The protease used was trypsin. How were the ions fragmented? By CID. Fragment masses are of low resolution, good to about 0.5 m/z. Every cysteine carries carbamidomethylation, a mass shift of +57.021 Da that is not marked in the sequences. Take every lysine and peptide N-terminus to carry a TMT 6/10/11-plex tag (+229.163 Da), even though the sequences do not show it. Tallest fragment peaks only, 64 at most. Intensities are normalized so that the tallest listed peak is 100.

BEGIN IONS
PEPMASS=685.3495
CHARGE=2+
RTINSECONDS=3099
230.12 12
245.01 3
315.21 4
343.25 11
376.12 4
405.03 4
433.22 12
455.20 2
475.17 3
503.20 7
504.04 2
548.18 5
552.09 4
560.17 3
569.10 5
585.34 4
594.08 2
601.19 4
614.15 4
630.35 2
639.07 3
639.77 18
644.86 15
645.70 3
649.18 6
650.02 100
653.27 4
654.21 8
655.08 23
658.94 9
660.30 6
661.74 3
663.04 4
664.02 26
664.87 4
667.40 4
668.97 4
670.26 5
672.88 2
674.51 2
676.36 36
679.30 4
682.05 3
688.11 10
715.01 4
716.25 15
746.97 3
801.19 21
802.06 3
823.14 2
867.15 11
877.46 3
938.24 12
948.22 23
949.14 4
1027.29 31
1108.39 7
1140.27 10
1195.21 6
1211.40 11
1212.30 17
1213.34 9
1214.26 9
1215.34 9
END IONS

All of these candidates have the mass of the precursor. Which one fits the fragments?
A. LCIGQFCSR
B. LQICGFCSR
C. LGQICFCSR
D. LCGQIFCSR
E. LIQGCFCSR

D - LCGQIFCSR. In terms of matched b and y ions, the counts are 9 for A, 7 for B, 7 for C, 12 for D and 7 for E.

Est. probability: 0.99
Annotated peaks: 569.10 is y4, 682.05 is y5, 867.15 is y7, 1027.29 is y8, 343.25 is b1, 503.20 is b2, 560.17 is b3, 688.11 is b4, 801.19 is b5, 948.22 is b6, 1108.39 is b7, 1195.21 is b8, 245.01 is y2-17, 405.03 is y3-17, 552.09 is y4-17, 664.02 is y5-18, 670.26 is b4-18, 475.17 is a2, 676.36 is precursor-18^2, 504.04 is b2 M+1, 664.87 is y5-18 M+1, 802.06 is b5 M+1, 949.14 is b6 M+1